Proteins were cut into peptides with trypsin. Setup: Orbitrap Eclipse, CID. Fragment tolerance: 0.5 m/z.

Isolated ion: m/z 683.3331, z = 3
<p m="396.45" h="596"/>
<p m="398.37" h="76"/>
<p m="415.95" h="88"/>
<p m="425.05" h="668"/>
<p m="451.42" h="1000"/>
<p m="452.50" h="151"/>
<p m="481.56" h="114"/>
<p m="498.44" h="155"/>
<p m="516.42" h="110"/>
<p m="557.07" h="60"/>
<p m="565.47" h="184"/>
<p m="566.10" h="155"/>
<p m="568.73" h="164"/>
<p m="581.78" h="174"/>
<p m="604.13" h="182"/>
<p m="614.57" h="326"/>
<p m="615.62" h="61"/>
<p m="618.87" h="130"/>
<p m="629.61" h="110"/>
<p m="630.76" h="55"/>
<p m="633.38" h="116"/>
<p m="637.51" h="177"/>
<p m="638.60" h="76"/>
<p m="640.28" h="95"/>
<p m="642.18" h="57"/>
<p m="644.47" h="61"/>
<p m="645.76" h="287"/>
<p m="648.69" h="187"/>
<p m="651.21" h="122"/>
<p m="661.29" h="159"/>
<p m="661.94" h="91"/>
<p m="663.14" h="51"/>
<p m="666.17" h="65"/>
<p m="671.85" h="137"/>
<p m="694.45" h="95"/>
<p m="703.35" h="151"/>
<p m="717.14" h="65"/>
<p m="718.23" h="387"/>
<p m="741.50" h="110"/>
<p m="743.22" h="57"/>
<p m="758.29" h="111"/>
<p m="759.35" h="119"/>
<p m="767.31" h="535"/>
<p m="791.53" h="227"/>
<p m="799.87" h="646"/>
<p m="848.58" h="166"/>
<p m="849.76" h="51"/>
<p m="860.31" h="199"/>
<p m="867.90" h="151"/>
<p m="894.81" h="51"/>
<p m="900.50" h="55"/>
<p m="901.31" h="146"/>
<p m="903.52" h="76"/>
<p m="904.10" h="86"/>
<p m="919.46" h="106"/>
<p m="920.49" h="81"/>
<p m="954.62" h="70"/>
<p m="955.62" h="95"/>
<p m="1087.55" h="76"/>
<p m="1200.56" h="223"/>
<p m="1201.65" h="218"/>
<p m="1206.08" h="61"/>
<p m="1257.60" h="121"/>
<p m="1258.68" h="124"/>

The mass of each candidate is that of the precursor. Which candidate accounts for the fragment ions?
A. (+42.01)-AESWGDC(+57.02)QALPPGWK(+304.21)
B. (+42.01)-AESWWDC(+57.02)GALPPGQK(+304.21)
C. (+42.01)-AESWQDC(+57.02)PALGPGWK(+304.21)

(+42.01)-AESWQDC(+57.02)PALGPGWK(+304.21), listed as C.

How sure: secure
Peak assignments:
- 396.45: y4(2+)
- 425.05: y5(2+)
- 451.42: y1
- 452.50: y1 iso1
- 481.56: y6(2+)
- 565.47: y8(2+)
- 629.61: b11(2+)
- 637.51: y2
- 638.60: y2 iso1
- 644.47: b5
- 645.76: y9(2+)
- 694.45: y3
- 759.35: b6
- 767.31: y11(2+)
- 791.53: y4
- 848.58: y5
- 849.76: y5 iso1
- 860.31: y12(2+)
- 903.52: y13(2+)
- 919.46: b7
- 1087.55: b9
- 1200.56: b10
- 1257.60: b11